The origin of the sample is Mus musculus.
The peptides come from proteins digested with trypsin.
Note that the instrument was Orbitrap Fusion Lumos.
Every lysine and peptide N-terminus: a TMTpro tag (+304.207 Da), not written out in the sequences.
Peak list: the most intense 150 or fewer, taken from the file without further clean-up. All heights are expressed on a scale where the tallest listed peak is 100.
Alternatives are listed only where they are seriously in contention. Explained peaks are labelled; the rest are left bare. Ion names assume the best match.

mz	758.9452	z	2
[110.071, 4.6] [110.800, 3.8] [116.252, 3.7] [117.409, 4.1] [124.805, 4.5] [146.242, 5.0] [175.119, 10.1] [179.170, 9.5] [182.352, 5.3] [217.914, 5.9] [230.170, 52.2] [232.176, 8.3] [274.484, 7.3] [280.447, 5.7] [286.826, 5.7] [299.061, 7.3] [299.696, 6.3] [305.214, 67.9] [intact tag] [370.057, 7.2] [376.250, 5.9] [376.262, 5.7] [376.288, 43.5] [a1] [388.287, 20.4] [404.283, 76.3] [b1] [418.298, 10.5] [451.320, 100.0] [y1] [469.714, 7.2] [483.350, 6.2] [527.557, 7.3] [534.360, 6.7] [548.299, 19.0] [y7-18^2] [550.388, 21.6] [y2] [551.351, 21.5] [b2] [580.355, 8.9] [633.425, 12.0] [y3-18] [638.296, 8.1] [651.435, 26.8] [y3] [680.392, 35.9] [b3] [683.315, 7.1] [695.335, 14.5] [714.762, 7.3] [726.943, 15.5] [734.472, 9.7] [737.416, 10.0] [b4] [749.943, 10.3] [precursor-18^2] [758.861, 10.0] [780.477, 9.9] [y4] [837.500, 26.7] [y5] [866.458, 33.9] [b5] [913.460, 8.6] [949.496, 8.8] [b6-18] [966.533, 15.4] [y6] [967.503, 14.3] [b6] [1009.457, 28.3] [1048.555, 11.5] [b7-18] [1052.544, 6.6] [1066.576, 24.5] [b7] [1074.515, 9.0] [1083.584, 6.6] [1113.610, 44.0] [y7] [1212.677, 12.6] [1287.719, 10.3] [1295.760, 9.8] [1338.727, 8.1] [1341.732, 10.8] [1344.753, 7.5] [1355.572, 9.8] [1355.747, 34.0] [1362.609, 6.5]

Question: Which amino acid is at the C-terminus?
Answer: Lysine, written K.

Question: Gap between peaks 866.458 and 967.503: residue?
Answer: The difference is 101.045, which corresponds to threonine (T), residue mass 101.048.

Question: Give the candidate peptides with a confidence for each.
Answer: VFEGETVK - 99%

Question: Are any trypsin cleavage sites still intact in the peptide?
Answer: Zero.

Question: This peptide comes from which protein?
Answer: Myotilin (Myot, Q9JIF9), residues 358 to 365.